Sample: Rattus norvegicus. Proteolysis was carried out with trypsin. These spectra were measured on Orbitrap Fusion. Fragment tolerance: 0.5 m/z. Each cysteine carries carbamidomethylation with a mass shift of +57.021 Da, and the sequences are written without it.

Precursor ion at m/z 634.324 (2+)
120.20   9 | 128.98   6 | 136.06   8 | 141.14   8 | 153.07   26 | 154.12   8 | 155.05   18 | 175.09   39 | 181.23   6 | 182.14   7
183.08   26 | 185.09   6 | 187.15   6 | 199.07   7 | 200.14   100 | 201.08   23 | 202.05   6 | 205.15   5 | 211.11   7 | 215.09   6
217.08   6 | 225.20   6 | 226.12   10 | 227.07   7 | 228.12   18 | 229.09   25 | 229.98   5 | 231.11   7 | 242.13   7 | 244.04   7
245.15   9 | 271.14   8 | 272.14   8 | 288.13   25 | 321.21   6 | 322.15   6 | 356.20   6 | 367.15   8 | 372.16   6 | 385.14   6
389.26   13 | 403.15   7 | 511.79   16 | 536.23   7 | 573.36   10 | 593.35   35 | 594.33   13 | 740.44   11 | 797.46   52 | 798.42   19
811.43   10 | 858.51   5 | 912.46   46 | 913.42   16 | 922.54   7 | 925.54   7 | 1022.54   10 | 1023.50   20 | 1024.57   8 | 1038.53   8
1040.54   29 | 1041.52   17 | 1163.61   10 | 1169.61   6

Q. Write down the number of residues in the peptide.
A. The peptide has 11 residues.

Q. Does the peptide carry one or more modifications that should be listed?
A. None.

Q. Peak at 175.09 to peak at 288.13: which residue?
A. Spacing 113.04 -> leucine or isoleucine (L/I), residue mass 113.08.

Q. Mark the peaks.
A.
120.20 → immonium F
175.09 → y1
200.14 → a2
211.11 → b2-NH3
228.12 → b2
271.14 → y2-NH3
288.13 → y2
356.20 → b3
372.16 → y3-NH3
389.26 → y3
511.79 → y9-H2O 2+
536.23 → y4
593.35 → y5
594.33 → y5 13C
740.44 → y6
797.46 → y7
798.42 → y7 13C
912.46 → y8
913.42 → y8 13C
1022.54 → y9-H2O
1023.50 → y9-NH3
1024.57 → y9-NH3 13C
1040.54 → y9
1041.52 → y9 13C

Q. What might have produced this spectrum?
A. NLQDGFGFTLR (0.99)

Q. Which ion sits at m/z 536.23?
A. Ion: y4. m/z: 536.23. Corresponds to the last 4 residues (FTLR), charge 1+.

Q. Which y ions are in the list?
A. y1, y2, y3, y4, y5, y6, y7, y8 and y9.